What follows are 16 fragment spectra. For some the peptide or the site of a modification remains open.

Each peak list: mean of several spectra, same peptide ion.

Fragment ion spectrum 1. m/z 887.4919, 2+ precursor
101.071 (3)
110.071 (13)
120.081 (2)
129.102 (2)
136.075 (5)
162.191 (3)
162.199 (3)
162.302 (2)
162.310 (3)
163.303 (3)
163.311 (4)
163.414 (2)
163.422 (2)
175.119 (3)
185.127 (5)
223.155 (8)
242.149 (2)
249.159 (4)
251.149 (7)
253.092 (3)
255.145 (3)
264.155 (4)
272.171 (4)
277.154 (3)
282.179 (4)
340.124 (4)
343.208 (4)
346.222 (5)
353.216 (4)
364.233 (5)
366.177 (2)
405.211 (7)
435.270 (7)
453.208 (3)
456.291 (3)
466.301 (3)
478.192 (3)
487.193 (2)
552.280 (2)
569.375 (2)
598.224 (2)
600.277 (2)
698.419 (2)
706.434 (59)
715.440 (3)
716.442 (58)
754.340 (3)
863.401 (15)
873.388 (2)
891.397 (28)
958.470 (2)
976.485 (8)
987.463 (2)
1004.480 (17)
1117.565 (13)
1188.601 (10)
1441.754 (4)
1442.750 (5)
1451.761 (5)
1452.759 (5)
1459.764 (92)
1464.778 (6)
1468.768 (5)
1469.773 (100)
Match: APK(+8)YIQFSDHIIAPR(+10), strong
Backbone bonds with an ion: 6 of 14
Marked peaks: imm(Q) = 101.07 | imm(H) = 110.07 | imm(F) = 120.08 | imm(Y) = 136.08 | y_1 = 185.13 | y_2 = 282.18 | int. SDH = 340.12 | y_3 = 353.22 | int. HII = 364.23 | int. DHI = 366.18 | int. YIQ = 405.21 | int. HIIA = 435.27 | int. SDHI = 453.21 | y_4 = 466.30 | int. QFSD = 478.19 | int. FSDH = 487.19 | int. YIQF = 552.28 | y_6 = 716.44 | y_12-H2O = 1451.76 | y_12-NH3 = 1452.76 | y_12 = 1469.77

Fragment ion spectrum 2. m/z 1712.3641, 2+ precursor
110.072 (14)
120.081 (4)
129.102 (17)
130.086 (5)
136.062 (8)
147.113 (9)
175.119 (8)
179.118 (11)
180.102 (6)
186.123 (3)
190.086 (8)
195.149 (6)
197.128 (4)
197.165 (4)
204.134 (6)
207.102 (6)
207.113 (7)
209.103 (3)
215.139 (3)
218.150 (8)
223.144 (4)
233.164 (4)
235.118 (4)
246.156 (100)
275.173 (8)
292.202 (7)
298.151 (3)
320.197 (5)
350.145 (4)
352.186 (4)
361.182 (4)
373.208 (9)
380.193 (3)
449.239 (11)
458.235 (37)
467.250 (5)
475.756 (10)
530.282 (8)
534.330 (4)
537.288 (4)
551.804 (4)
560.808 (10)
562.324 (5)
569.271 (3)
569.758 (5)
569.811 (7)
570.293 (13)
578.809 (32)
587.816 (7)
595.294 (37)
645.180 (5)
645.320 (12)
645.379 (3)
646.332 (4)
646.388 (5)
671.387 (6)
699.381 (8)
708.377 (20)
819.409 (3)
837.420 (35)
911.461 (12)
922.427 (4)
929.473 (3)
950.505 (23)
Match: T(ph)AEEAIFAAHLAREALGTNWLKLEIHPDAR, weak; TAEEAIFAAHLAREALGT(ph)NWLKLEIHPDAR, very weak
Too few site-determining ions to place the modification firmly.
Marked peaks, assuming the first: imm(H) = 110.07 | imm(F) = 120.08 | y_1 = 175.12 | int. AH = 209.10 | int. HP = 235.12 | y_2 = 246.16 | int. HPD = 350.15 | y_3 = 361.18 | int. EIH = 380.19 | y_4 = 458.24 | y_5 = 595.29 | y_6 = 708.38 | y_7-H2O = 819.41 | y_7 = 837.42 | y_8 = 950.51

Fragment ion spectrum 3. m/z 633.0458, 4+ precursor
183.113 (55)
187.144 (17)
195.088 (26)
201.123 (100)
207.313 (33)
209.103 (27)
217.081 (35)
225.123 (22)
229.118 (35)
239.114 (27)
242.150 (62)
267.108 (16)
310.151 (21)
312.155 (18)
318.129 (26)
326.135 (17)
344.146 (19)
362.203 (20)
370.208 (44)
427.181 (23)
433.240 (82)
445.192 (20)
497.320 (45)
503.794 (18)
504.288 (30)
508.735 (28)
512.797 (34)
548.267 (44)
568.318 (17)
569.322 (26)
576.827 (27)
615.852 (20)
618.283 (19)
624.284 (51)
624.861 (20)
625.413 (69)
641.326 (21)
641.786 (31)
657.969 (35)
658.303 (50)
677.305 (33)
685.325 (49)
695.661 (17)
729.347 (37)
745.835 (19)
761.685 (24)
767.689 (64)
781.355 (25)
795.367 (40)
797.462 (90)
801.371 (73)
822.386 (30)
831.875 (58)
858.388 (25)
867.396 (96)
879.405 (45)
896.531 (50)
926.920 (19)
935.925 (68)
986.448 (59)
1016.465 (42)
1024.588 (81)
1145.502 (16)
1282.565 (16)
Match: (prop)-ATDTLTHATAHAHEHGHHDAGGTK, very strong
Backbone bonds with an ion: 19 of 23
Marked peaks: int. HG = 195.09 | a_2 = 201.12 | int. HA = 209.10 | int. TD = 217.08 | b_2 = 229.12 | int. TH = 239.11 | int. HE = 267.11 | int. THA = 310.15 | int. TDT = 318.13 | b_3-H2O = 326.14 | b_3 = 344.15 | y_4 = 362.20 | b_4-H2O = 427.18 | y_5 = 433.24 | b_4 = 445.19 | y_10(2+) = 508.74 | y_6 = 548.27 | y_12(2+) = 641.79 | y_19(3+) = 657.97 | y_19(3+)+i = 658.30 | y_13(2+) = 677.31 | y_7 = 685.33 | y_20(3+) = 695.66 | y_21(3+) = 729.35 | y_14(2+) = 745.84 | y_22(3+) = 767.69 | y_15(2+) = 781.36 | y_23(3+) = 801.37 | y_8 = 822.39 | y_16(2+) = 831.88 | y_17-H2O(2+) = 858.39 | y_9 = 879.41 | y_18-H2O(2+) = 926.92 | y_18(2+) = 935.93 | y_19(2+) = 986.45 | y_10 = 1016.47 | y_11 = 1145.50 | y_12 = 1282.57

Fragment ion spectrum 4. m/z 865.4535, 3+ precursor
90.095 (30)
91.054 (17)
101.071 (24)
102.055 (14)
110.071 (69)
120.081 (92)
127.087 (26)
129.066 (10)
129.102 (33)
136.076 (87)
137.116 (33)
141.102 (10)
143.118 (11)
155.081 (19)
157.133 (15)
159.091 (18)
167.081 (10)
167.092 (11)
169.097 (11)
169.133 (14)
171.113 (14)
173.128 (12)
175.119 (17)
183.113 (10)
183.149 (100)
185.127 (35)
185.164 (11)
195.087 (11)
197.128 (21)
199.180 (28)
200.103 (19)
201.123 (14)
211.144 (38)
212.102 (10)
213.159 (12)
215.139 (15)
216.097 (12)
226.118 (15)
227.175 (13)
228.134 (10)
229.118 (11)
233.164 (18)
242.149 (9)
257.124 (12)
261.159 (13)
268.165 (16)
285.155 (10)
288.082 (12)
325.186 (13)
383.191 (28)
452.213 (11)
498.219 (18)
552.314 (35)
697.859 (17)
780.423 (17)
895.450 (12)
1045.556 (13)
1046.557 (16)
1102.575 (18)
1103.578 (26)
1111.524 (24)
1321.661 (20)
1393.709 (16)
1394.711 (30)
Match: AQGVQLTAK(carb)LGYPITDDLDIYTR, strong
Backbone bonds with an ion: 8 of 22
Marked peaks: imm(Q) = 101.07 | imm(Y) = 136.08 | y_1 = 175.12 | b_2 = 200.10 | b_3 = 257.12 | y_4 = 552.31 | y_6 = 780.42 | y_7 = 895.45 | y_9 = 1111.52 | y_11 = 1321.66

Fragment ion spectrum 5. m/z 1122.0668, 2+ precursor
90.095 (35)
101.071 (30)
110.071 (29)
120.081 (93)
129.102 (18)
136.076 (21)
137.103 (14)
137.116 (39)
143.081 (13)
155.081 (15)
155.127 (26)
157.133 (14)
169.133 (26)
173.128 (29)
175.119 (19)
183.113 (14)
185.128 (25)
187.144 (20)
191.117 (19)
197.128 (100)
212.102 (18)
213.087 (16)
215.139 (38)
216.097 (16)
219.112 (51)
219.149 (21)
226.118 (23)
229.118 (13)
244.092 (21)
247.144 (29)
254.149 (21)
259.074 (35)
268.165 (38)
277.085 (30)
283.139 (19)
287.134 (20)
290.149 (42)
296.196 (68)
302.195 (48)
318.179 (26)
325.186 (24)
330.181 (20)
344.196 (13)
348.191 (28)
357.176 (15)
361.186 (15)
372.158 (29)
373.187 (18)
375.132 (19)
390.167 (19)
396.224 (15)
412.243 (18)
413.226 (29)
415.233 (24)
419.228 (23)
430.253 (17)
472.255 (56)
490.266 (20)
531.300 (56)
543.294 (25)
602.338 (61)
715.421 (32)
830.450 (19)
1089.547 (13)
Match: ITVFAAASLTN(deam)AMQDIATQFK(deam), very weak; ITVFAAASLTNAMQ(deam)DIATQFK(deam), very weak; ITVFAAASLTNAMQDIATQ(deam)FK(deam), very weak
Too few site-determining ions to place the modification firmly.
Marked peaks, assuming the first: imm(Q) = 101.07 | imm(F) = 120.08 | a_2 = 187.14 | b_2-H2O = 197.13 | b_2 = 215.14 | b_3-H2O = 296.20

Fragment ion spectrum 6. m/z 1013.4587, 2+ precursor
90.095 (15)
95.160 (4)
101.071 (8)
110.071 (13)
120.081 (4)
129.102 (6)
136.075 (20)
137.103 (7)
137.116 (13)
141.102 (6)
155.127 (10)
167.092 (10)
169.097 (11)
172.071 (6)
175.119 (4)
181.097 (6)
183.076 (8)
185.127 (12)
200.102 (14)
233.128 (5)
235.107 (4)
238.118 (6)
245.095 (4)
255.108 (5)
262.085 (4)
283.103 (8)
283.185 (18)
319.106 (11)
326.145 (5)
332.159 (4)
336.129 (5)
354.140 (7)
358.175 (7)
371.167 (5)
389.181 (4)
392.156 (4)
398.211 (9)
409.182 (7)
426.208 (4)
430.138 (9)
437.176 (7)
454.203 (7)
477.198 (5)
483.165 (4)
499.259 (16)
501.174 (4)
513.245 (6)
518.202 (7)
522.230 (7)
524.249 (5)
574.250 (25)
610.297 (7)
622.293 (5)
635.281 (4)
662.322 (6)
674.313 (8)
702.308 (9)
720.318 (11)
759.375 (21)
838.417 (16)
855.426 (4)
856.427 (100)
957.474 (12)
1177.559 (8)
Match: AQGNM(ox)PAYGYTPPYTDGAK(+8), very strong
Backbone bonds with an ion: 12 of 18
Marked peaks: imm(Q) = 101.07 | imm(Y) = 136.08 | y_1-H2O = 137.12 | int. PA-CO = 141.10 | y_1 = 155.13 | int. PA = 169.10 | int. GN = 172.07 | b_2-NH3 = 183.08 | b_2 = 200.10 | int. AY = 235.11 | int. M(ox)P = 245.10 | int. NM(ox) = 262.09 | y_3 = 283.19 | int. GNM(ox) = 319.11 | int. PAY = 332.16 | b_4-NH3 = 354.14 | int. PPY = 358.18 | b_4 = 371.17 | int. PAYG = 389.18 | y_4 = 398.21 | b_5-CH4SO = 454.20 | int. PYTD = 477.20 | y_5 = 499.26 | b_5-NH3 = 501.17 | b_5 = 518.20 | int. PPYTD = 574.25 | b_7-CH4SO = 622.29 | y_6 = 662.32 | y_7 = 759.38 | y_8-H2O = 838.42 | y_8 = 856.43 | y_9 = 957.47 | y_11 = 1177.56

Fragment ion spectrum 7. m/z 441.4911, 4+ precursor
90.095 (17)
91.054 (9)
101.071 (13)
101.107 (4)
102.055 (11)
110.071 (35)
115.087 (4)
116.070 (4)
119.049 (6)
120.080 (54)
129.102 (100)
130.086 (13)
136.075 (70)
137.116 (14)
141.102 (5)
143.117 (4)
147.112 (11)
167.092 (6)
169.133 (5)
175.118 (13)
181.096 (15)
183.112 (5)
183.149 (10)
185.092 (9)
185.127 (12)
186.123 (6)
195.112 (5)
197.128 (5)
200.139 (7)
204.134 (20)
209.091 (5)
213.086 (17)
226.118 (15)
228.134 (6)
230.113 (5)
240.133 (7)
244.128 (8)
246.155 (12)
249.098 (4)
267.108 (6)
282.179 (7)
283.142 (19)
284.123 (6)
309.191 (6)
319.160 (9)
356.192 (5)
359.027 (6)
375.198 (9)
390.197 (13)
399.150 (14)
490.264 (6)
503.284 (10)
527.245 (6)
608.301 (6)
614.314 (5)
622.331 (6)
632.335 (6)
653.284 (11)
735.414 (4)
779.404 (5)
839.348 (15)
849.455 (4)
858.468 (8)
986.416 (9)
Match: TGIPDADK(+8)VNIQIADGK, strong
Backbone bonds with an ion: 6 of 16
Marked peaks: imm(Q) = 101.07 | imm(K) = 101.11 | y_1-H2O = 129.10 | y_1-NH3 = 130.09 | y_1 = 147.11 | y_2-H2O = 186.12 | y_2 = 204.13 | y_3 = 319.16 | y_4 = 390.20 | y_5 = 503.28 | y_6-NH3 = 614.31 | y_8 = 858.47

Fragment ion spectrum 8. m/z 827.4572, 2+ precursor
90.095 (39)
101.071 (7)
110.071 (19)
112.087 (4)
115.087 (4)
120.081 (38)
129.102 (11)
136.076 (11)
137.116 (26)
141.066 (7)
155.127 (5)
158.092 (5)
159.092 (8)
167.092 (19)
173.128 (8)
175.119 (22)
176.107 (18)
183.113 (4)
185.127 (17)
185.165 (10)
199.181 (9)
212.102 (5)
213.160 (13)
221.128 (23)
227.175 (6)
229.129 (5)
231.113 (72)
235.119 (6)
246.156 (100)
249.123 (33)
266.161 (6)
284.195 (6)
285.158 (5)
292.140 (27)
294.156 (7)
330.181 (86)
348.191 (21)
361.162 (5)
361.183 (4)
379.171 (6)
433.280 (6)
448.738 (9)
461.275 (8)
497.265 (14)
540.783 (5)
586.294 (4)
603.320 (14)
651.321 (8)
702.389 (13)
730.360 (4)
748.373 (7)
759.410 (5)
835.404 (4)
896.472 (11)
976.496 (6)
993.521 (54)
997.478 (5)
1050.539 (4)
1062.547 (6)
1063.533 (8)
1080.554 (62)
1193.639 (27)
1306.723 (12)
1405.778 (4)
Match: FTVLISPH(cam)VNKDAR, very strong
Backbone bonds with an ion: 11 of 13
Marked peaks: imm(H) = 110.07 | imm(R-NH3) = 112.09 | imm(F) = 120.08 | y_1-NH3 = 158.09 | y_1 = 175.12 | int. VL-CO = 185.17 | int. LI-CO = 199.18 | int. VL = 213.16 | a_2 = 221.13 | int. LI = 227.18 | y_2-NH3 = 229.13 | b_2-H2O = 231.11 | y_2 = 246.16 | b_2 = 249.12 | int. H(cam)V-CO = 266.16 | int. PH(cam) = 292.14 | int. H(cam)V = 294.16 | b_3-H2O = 330.18 | b_3 = 348.19 | int. SPH(cam)-H2O = 361.16 | y_3 = 361.18 | int. SPH(cam) = 379.17 | a_4 = 433.28 | y_7(2+) = 448.74 | b_4 = 461.28 | y_8(2+) = 497.27 | y_9(2+) = 540.78 | y_5-NH3 = 586.29 | y_5 = 603.32 | y_6 = 702.39 | int. PH(cam)VNKD = 748.37 | y_7 = 896.47 | y_8-NH3 = 976.50 | y_8 = 993.52 | y_9-H2O = 1062.55 | y_9-NH3 = 1063.53 | y_9 = 1080.55 | y_10 = 1193.64 | y_11 = 1306.72 | y_12 = 1405.78

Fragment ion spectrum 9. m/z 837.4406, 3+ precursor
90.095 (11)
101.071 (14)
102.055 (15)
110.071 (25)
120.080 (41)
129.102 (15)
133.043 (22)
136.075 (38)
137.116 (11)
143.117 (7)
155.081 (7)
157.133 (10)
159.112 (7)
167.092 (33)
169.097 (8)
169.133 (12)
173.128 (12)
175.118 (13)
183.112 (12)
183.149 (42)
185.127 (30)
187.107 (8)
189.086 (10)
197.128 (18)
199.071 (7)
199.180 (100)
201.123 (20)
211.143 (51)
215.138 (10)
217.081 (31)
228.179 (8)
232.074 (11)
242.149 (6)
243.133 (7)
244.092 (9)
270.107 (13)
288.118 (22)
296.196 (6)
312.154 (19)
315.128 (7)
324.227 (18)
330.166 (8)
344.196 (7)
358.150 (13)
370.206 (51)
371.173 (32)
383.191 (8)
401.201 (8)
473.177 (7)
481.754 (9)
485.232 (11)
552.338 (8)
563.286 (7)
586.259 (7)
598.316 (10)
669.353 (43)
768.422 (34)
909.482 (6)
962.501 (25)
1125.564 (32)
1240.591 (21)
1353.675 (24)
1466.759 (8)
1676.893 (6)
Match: EIIFNSDTPIDLILLDIYM(ox)QK, weak; AIDM(ox)ARHLNATIINEGDINTRR, very weak
Different peptides fit this precursor.
Marked peaks, assuming the first: imm(Q) = 101.07 | a_1 = 102.06 | imm(F) = 120.08 | y_1-H2O = 129.10 | imm(Y) = 136.08 | a_2 = 215.14 | b_2 = 243.13 | y_19-H2O(2+) = 1125.56

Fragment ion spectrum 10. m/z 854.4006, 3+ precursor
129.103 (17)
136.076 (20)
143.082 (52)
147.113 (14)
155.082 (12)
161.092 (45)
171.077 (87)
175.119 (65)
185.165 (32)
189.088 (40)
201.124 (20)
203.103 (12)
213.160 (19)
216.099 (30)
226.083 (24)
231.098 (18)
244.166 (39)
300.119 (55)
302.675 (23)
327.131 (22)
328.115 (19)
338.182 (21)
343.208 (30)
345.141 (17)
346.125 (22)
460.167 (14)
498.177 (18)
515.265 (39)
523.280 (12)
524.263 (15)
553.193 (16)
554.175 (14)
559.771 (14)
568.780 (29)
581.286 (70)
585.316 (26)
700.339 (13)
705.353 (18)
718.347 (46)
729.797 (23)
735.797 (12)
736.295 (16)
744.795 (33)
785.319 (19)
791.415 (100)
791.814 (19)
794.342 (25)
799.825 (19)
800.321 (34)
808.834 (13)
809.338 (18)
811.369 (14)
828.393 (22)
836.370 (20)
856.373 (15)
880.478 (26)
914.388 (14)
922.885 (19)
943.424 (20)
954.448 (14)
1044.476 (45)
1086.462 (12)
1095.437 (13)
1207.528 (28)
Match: LVAM(cam)GGIGHTS(cam)CLYTDQDNQPAR, weak; LVAMGGIGH(cam)TS(cam)CLYTDQDNQPAR, very weak
Too few site-determining ions to place the modification firmly.
Marked peaks, assuming the first: imm(Y) = 136.08 | y_1 = 175.12 | a_2 = 185.17 | b_2 = 213.16 | int. TDQ-H2O = 327.13 | y_3 = 343.21 | int. TDQ = 345.14 | int. TDQD = 460.17 | y_5 = 585.32 | y_6 = 700.34 | y_7-NH3 = 811.37 | y_7 = 828.39 | y_8 = 943.42 | y_9 = 1044.48 | y_10 = 1207.53

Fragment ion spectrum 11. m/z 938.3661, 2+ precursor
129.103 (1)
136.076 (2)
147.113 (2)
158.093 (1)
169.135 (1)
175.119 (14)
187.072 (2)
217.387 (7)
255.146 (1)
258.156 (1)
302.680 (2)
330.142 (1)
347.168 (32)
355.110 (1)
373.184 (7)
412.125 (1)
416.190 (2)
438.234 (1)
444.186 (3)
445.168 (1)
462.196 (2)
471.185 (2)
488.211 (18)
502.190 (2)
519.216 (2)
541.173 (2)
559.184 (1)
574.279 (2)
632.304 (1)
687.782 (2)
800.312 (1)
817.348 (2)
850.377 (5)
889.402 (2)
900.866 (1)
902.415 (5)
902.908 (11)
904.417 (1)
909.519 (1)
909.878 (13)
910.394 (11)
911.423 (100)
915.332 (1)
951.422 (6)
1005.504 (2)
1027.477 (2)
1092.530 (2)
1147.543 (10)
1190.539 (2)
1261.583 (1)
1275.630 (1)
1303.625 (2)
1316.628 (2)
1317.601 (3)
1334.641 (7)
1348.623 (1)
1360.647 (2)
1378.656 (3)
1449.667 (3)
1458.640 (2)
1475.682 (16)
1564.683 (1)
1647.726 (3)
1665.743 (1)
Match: GM(ox)GESNPVT(ph)GNTC(cam)DNVK, very weak; GM(ox)GES(ph)NPVTGNTC(cam)DNVK, very weak; GM(ox)GESNPVTGNT(ph)C(cam)DNVK, very weak
Too few site-determining ions to place the modification firmly.
Marked peaks, assuming the first: y_1-H2O = 129.10 | y_1 = 147.11 | y_7 = 850.38 | prec-H3PO4(2+) = 889.40 | y_16-H2O(2+) = 900.87 | y_16(2+) = 909.88 | y_16(2+)+i = 910.39

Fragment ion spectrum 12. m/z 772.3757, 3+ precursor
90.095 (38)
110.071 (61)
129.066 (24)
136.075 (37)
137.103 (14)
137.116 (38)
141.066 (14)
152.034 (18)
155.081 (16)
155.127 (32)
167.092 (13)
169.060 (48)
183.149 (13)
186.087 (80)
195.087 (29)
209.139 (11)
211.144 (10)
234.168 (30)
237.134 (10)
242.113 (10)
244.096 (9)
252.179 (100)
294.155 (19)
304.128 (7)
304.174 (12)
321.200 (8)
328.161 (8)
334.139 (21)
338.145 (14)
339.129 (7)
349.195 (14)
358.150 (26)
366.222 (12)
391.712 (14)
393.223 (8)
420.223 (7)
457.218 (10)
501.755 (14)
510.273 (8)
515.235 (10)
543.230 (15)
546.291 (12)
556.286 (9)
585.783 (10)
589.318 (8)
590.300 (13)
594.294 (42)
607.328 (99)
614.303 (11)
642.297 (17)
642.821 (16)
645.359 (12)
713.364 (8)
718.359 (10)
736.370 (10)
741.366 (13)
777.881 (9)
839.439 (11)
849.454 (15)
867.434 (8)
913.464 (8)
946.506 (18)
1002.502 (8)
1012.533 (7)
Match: GQYGHVVID(cam)M(cam)YPLEPGSNPK, very weak; GQYGHVVIDM(cam)YPLE(cam)PGSNPK, very weak; GQYGHVVIDM(cam)YPLEPGSNPK(cam), very weak
Too few site-determining ions to place the modification firmly.
Marked peaks, assuming the first: imm(H) = 110.07 | imm(Y) = 136.08 | b_2-NH3 = 169.06 | b_2 = 186.09 | int. PGS = 242.11 | int. GHV = 294.16 | int. YGH = 358.15 | int. GHVV = 393.22 | int. YGHV = 457.22 | a_5 = 515.24 | b_5 = 543.23 | a_6 = 614.30 | b_6 = 642.30 | a_7 = 713.36 | b_7 = 741.37 | y_16-H2O(2+) = 946.51

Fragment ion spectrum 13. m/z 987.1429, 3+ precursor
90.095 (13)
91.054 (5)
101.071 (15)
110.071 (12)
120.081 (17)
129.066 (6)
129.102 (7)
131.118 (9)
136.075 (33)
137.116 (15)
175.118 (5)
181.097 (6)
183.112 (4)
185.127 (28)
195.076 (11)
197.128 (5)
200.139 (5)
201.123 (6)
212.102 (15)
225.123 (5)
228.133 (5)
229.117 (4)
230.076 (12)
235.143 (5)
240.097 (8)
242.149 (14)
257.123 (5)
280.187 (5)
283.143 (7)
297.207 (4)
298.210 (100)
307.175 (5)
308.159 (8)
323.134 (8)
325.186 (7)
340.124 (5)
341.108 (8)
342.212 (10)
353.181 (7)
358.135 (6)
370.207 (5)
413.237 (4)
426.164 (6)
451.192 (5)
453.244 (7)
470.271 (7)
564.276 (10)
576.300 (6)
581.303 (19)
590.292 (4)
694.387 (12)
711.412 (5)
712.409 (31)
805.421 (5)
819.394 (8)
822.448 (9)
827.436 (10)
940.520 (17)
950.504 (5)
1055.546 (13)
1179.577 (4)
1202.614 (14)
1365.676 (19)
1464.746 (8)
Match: (cm)-LQMQQLQQNNIVYFDLDK(cm)YDIR(cm), weak
Marked peaks: imm(Q) = 101.07 | imm(F) = 120.08 | imm(Y) = 136.08

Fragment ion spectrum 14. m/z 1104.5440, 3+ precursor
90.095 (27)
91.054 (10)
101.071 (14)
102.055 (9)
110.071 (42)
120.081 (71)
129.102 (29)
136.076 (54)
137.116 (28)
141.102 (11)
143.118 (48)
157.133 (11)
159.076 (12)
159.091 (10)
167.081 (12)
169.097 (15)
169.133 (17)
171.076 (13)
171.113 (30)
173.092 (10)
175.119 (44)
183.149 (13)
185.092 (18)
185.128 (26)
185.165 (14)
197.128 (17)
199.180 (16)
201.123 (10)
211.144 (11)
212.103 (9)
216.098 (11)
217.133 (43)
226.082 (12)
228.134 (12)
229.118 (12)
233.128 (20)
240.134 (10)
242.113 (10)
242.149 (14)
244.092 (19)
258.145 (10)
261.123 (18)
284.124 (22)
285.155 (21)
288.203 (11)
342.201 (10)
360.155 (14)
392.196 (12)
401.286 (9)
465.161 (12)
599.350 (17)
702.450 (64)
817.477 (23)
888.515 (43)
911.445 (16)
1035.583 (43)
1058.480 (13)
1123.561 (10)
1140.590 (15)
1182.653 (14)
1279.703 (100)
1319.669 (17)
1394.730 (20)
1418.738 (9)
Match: GINES(cam)DM(ox)VLMPDASTAVIDPFFADSTLIIR, moderate; GINES(cam)DMVLM(ox)PDASTAVIDPFFADSTLIIR, very weak
Too few site-determining ions to place the modification firmly.
Marked peaks, assuming the first: imm(E) = 102.06 | imm(F) = 120.08 | a_2 = 143.12 | int. AS = 159.08 | b_2 = 171.11 | int. TA = 173.09 | y_1 = 175.12 | int. ID-CO = 201.12 | int. NE-CO = 216.10 | int. NE-H2O = 226.08 | int. IN = 228.13 | int. ID = 229.12 | int. NE = 244.09 | int. PDA = 284.12 | b_3 = 285.16 | y_2 = 288.20 | int. DPF = 360.16 | int. PFF = 392.20 | y_3 = 401.29 | y_6 = 702.45 | y_7 = 817.48 | y_8 = 888.52 | y_9 = 1035.58 | y_21(2+) = 1140.59 | y_10 = 1182.65 | y_11 = 1279.70 | y_12 = 1394.73

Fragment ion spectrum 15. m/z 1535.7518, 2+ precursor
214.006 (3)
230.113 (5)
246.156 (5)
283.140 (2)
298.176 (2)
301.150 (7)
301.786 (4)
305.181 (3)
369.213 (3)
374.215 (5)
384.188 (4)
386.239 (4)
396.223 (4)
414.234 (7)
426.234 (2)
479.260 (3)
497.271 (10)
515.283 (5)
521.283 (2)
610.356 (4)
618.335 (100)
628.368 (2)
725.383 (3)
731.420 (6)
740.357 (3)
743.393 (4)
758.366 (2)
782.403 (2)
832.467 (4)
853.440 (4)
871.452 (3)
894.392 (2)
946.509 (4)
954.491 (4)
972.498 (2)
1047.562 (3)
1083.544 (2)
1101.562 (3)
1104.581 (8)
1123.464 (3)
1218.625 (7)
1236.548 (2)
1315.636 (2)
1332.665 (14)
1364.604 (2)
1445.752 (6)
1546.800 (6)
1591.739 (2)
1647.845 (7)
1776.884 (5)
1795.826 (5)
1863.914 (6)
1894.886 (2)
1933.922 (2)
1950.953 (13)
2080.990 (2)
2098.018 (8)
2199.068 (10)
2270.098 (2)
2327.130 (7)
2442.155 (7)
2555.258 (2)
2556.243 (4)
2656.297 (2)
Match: TGAALTLDGATF(deam)SSETTLNNGTNTIPFQAR, very strong
Backbone bonds with an ion: 25 of 29
Marked peaks: b_3 = 230.11 | y_2 = 246.16 | b_4-H2O = 283.14 | b_4 = 301.15 | y_3 = 374.22 | a_5 = 386.24 | b_5-H2O = 396.22 | b_5 = 414.23 | int. NTIP = 426.23 | b_6-H2O = 497.27 | b_6 = 515.28 | y_4 = 521.28 | b_7-H2O = 610.36 | y_5 = 618.34 | b_7 = 628.37 | b_8-H2O = 725.38 | y_6 = 731.42 | b_8 = 743.39 | b_9-H2O = 782.40 | y_7 = 832.47 | b_10-H2O = 853.44 | b_10 = 871.45 | y_8 = 946.51 | b_11-H2O = 954.49 | b_11 = 972.50 | y_9 = 1047.56 | y_10 = 1104.58 | y_11 = 1218.63 | y_12-NH3 = 1315.64 | y_12 = 1332.67 | y_13 = 1445.75 | y_14 = 1546.80 | y_15 = 1647.85 | y_16 = 1776.88 | y_17 = 1863.91 | y_18-NH3 = 1933.92 | y_18 = 1950.95 | y_19-H2O = 2080.99

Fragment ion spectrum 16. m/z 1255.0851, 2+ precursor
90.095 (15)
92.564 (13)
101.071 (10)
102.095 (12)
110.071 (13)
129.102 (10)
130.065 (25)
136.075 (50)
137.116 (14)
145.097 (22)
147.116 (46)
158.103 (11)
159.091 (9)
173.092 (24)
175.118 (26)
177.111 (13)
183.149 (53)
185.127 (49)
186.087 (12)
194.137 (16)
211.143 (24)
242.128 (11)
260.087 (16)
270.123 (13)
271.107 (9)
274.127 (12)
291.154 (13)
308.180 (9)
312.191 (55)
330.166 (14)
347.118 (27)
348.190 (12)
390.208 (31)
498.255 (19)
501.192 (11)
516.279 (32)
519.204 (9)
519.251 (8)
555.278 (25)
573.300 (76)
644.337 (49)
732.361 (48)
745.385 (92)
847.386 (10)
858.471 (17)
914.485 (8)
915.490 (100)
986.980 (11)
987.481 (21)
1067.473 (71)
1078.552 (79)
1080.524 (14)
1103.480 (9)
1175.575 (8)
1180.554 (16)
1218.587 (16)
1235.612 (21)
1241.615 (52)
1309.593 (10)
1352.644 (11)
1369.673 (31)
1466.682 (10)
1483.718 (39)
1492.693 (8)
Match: TASSGDYNK(prop)NQYYGITAGPAYR(prop), weak
Marked peaks: imm(Q) = 101.07 | imm(Y) = 136.08 | a_2 = 145.10 | b_2 = 173.09 | b_6-H2O = 501.19 | b_6 = 519.20 | y_11(2+) = 644.34 | y_15(2+) = 914.49 | y_16-H2O(2+) = 986.98 | y_16-NH3(2+) = 987.48

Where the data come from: The sample was taken from Escherichia coli. Fragmented by HCD.